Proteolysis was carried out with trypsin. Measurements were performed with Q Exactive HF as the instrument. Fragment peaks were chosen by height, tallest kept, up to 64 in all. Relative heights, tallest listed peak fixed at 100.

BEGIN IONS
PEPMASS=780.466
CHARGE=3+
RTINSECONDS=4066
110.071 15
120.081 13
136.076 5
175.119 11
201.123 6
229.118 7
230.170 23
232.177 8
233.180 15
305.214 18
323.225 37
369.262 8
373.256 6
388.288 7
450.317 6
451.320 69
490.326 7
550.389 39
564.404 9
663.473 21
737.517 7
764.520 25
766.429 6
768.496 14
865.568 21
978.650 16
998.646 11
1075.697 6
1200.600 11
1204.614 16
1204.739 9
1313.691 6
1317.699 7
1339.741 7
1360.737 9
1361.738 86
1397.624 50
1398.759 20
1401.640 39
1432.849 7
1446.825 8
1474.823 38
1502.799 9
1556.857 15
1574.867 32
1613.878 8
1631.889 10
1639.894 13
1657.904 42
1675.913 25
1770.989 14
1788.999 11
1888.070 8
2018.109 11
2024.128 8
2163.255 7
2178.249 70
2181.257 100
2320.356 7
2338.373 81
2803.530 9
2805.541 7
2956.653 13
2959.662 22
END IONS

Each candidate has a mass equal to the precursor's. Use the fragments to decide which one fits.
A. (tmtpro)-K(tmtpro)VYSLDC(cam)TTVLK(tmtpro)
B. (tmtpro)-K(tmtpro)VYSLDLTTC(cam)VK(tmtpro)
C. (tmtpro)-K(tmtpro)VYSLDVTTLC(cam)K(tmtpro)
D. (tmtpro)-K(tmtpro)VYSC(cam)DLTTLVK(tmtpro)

The answer is D, (tmtpro)-K(tmtpro)VYSC(cam)DLTTLVK(tmtpro).

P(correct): 99%
Interpreted peaks: b6 at 1361.74; y1 at 451.32; y2 at 550.39; b7 at 1474.82; y4 at 764.52; y5 at 865.57; y3 at 663.47; cleaved tag at 305.21; y6 at 978.65; a7 at 1446.83; b1(2+) at 369.26; b1 at 737.52; imm. Y at 136.08